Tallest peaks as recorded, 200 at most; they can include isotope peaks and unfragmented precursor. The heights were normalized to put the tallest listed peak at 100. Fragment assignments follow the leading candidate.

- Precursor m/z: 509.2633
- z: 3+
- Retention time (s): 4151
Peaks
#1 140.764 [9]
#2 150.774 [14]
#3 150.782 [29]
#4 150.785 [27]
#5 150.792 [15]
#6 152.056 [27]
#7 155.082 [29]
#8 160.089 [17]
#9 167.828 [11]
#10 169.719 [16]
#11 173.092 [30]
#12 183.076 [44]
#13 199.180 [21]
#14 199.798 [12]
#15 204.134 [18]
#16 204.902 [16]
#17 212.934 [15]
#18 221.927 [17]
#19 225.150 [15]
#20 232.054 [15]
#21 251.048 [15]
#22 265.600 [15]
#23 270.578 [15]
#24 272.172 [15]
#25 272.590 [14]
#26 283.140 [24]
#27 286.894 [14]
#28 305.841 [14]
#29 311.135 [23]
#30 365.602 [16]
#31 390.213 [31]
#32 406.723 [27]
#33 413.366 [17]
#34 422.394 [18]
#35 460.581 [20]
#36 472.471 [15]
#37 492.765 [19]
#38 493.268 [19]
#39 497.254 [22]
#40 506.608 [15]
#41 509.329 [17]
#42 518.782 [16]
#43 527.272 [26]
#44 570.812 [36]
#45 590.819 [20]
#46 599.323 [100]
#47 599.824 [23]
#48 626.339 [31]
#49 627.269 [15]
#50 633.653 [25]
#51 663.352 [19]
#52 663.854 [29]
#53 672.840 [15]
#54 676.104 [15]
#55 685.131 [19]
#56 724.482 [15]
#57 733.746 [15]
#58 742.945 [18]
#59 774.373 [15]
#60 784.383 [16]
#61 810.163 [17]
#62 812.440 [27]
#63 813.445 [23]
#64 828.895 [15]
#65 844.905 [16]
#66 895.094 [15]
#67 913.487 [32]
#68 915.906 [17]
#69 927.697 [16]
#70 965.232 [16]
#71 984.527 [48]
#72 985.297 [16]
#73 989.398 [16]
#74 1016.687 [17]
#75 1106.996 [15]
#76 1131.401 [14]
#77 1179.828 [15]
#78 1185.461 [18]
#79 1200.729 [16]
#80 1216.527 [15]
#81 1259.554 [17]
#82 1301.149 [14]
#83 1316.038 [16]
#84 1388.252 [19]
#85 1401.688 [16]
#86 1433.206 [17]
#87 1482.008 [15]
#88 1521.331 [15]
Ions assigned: 204.134 y2+ +GK, 390.213 y3+ +W, 527.272 y4+ +H, 626.339 y5+ +V, 812.440 y7+ +SV, 406.723 y7++, 913.487 y8+ +T, 984.527 y9+ +A, 492.765 y9++, 570.812 y11++ +GV, 599.323 y12++ +G, 663.352 y14++ +GA, 183.076 b2-H2O+, 311.135 b4-H2O+, 173.092 a2+, 493.268 y9++ isotope, 599.824 y12++ isotope, 663.854 y14++ isotope, 813.445 y7+ isotope
Proposed sequence: EAGAGGVATSVVHWGK
Assignment confidence: almost certain
PTMs: none
Calculated mass: 1524.7685 Da
Precursor error: -0.3 ppm
Matched intensity: 34%
Bonds covered: 10 of 15
Protein: MGS-like domain-containing protein (CHLRE_12g537581v5, A0A2K3D597)
Protein's organism: Chlamydomonas reinhardtii

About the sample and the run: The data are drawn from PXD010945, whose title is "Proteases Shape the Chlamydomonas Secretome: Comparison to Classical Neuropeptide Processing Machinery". The sample analysed here came from Chlamydomonas reinhardtii. Recorded for this sample: material: soluble secretome of mating gametes; extract: SDS-PAGE gel slice, tryptic digest. Cleavage enzyme: trypsin. Instrument | Orbitrap Fusion.